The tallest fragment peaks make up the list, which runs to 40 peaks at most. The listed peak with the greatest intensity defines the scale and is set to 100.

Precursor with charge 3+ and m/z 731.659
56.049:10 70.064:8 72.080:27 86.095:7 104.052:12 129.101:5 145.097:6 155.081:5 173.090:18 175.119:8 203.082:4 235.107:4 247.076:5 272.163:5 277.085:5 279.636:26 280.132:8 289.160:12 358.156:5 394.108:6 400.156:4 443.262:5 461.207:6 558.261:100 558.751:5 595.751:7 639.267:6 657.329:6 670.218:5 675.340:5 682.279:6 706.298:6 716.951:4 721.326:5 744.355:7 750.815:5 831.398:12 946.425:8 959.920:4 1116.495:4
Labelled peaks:
- y1, 175.119
- y2, 289.160
- y4, 461.207
- y5, 558.261
- y5(2+), 279.636
- y6, 657.329
- y7, 744.355
- y8, 831.398
- y9, 946.425
- y13(2+), 750.815
- b2, 173.090
- b3, 272.163
- b4, 443.262
- b9, 1116.495
- b9(2+), 558.751
- b2-H2O, 155.081
- b6-H2O, 675.340
- a2, 145.097
- int. MD, 247.076
- int. EM[+15.9949], 277.085
- int. M[+15.9949]MD, 394.108
- P immonium, 70.064
- V immonium, 72.080
- M immonium, 104.052
Best match: TAVK[+43.0058]SYFEM[+15.9949]MDSSVPGDNR (confidence 85%); else TAVK[+43.0058]SYFEMM[+15.9949]DSSVPGDNR (confidence 5%)
The fragments leave the site open.
Mods: carbamylation on K4 and oxidation on M9 | Monoisotopic mass: 2191.9514 Da | Cleavages seen: 13 of 18 | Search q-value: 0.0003 | Protein: PHA granule-associated protein PhaP (phaP, I3R9Z2) | Precursor neutral mass: 2191.955 Da | Order not shown by the fragments: T1-A2, S5-Y6, F7-M9, G16-D17

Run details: Taxonomy: Haloferax mediterranei ATCC 33500. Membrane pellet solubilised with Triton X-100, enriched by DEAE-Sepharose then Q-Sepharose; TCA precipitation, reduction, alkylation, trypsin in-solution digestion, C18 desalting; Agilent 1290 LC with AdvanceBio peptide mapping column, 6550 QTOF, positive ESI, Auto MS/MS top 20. Enzyme used for proteolysis: trypsin. Fragmentation technique: CID.